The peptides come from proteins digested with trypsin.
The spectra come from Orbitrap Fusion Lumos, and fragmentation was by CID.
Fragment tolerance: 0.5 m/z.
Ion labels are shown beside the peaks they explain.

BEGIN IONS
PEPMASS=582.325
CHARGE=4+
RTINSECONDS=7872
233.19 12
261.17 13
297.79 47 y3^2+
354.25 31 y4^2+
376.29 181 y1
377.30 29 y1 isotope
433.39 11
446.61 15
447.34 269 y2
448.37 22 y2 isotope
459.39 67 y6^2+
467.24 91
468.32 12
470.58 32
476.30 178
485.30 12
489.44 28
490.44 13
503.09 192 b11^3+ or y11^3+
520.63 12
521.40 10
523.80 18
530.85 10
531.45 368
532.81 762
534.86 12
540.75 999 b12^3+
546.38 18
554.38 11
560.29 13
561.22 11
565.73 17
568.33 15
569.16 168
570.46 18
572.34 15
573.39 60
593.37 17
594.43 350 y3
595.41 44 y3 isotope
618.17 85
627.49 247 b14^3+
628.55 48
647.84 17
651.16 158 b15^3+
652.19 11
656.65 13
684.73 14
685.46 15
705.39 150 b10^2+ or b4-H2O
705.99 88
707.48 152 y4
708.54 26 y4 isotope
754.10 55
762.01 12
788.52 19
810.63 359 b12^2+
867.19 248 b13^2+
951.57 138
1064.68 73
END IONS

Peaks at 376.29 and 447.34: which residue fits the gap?
A gap of 71.05 fits alanine (A), residue mass 71.04.

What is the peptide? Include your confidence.
1. [+229.1629]-C[+57.0215]YLGPHLSHDPILFAK[+229.1629]: secure, 99%

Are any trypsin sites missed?
No, none.

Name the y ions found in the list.
y1, y2, y3, y4 and y6.